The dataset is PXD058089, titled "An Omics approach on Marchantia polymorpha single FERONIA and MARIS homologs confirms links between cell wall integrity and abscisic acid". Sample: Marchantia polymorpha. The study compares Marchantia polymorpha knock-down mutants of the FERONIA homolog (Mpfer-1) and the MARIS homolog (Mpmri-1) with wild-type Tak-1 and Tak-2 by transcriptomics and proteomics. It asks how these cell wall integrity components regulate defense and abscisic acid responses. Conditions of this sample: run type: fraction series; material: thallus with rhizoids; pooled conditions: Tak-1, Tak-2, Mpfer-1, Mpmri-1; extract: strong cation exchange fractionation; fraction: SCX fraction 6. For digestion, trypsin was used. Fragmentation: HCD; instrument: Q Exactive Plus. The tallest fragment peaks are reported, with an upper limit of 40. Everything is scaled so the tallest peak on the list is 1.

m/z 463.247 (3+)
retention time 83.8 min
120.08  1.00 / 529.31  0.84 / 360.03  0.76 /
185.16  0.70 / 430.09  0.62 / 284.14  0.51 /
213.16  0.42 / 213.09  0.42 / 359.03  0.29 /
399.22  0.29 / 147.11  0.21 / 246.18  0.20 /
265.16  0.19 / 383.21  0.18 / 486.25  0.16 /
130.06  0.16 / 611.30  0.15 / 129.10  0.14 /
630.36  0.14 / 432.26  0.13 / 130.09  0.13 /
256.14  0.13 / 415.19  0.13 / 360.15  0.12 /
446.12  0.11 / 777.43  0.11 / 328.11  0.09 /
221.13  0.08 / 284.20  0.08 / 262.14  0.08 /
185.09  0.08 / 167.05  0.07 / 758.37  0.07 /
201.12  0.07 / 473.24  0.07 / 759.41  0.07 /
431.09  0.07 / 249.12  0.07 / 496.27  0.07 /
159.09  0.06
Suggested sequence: LVADPDFTPWVK
Match probability: 99%
Modified residues: none; Calculated mass: 1386.7184 Da; Bonds covered: 10 of 11; Measured neutral mass: 1386.719 Da
Matched peaks:
120.08 F immonium
129.10 y1-H2O
130.09 y1-NH3
147.11 y1
159.09 W immonium
185.09 int. DP-CO
185.16 a2
213.09 int. DP
213.16 b2
221.13 int. FT-CO
246.18 y2
249.12 int. FT
256.14 int. PW-CO
265.16 y4²⁺
284.14 int. PW
284.20 b3
328.11 int. DPD
360.15 int. PDF
383.21 int. PWV
399.22 b4
432.26 y3
486.25 y8-H2O²⁺
496.27 b5
529.31 y4
611.30 b6
630.36 y5
758.37 b7
759.41 y6-H2O
777.43 y6